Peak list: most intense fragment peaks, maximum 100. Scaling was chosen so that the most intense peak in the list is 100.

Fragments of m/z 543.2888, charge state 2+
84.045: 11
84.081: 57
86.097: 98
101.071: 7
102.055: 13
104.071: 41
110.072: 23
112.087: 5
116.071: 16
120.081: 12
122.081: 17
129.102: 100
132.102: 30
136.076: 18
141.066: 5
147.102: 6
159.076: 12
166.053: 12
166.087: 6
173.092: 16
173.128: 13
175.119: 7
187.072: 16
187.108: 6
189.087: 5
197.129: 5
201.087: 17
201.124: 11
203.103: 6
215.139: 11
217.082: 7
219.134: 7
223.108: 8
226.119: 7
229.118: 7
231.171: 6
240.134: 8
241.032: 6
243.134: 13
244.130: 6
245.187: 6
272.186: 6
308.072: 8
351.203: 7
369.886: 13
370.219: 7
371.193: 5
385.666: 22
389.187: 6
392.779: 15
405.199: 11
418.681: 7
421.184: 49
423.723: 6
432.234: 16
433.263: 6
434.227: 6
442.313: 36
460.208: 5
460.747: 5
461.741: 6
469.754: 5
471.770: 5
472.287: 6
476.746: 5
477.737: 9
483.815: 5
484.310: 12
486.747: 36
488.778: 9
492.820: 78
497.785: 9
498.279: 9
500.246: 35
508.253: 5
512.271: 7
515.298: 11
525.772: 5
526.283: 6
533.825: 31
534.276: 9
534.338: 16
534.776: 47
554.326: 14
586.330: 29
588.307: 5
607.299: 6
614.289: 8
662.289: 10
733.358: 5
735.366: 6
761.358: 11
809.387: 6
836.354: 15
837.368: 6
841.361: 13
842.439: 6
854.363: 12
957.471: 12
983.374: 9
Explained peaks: 166.087 (y1 +F), 223.108 (y2 +G), 351.203 (y3 +K), 498.279 (y4 +F), 371.193 (y6++ +DK), 842.439 (y7 +T), 957.471 (y8 +D), 244.130 (b2 +KD), 460.208 (b4 +TD), 588.307 (b5 +K), 735.366 (b6 +F), 432.234 (b7++ +K), 460.747 (b8++ +G), 226.119 (b2-H2O), 423.723 (b7-NH3++), 534.276 (p-H2O++), 534.776 (p-NH3++), 84.081 (immonium K-NH3), 120.081 (immonium F)
Possible identities:
1) KDTDKFKGF [very likely]
Elemental formula: C50H76N12O15
Mass error: +7.1 ppm
Cleavages seen: 8 of 8
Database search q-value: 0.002
Source protein: Eukaryotic translation initiation factor 4H (EIF4H, Q15056)
Location: 76-84
Order not shown by the fragments: none

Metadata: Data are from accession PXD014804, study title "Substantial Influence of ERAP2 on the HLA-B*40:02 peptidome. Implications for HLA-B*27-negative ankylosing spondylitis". Derived from Homo sapiens. Experimental condition: strain: HMy2.C1R transfected with HLA-B*40:02; material: B lymphoblastoid cells; extract: HLA class I-bound peptides (W6/32 immunoaffinity, acid elution). Digestion enzyme: none used. Fragmentation was carried out by HCD, with Q Exactive as the instrument.